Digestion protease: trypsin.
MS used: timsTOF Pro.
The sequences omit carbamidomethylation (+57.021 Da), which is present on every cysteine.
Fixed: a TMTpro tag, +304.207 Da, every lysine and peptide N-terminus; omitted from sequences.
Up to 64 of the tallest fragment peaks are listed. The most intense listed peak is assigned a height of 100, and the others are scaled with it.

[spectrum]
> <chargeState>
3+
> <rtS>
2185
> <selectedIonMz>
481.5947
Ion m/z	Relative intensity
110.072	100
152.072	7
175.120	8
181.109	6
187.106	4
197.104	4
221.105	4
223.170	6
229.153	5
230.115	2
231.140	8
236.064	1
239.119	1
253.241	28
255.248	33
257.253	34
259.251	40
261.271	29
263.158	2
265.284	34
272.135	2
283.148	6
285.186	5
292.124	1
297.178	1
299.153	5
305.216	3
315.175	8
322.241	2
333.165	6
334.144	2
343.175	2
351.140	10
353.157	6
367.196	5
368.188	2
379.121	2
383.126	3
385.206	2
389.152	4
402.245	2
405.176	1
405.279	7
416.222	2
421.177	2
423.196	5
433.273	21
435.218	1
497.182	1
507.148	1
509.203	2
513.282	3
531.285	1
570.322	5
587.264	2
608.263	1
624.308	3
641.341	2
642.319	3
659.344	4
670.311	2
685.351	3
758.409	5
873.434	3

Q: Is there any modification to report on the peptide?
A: No, there is none to report.

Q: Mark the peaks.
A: y1 +R 175.12, y3 +LN 402.25, y4 +E 531.29, y5 +Q 659.34, y6 +V 758.41, y7 +D 873.43, b1 +Q 433.27, b2 +H 570.32, b3 +D 685.35, b3²⁺ 343.18, y2-NH3 272.14, y4-H2O 513.28, y5-H2O 641.34, y5-NH3 642.32, a1 405.28, Imm-H 110.07

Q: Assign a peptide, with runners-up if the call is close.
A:
1. QHDVQELNR (near certain, 99%)

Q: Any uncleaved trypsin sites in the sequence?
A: No.

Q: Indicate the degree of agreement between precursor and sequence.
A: By calculation the m/z is 481.5939, which means an error of +1.7 ppm.

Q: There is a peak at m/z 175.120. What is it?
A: What appears at m/z 175.120 is y1, namely the last residue (R), charge 1+.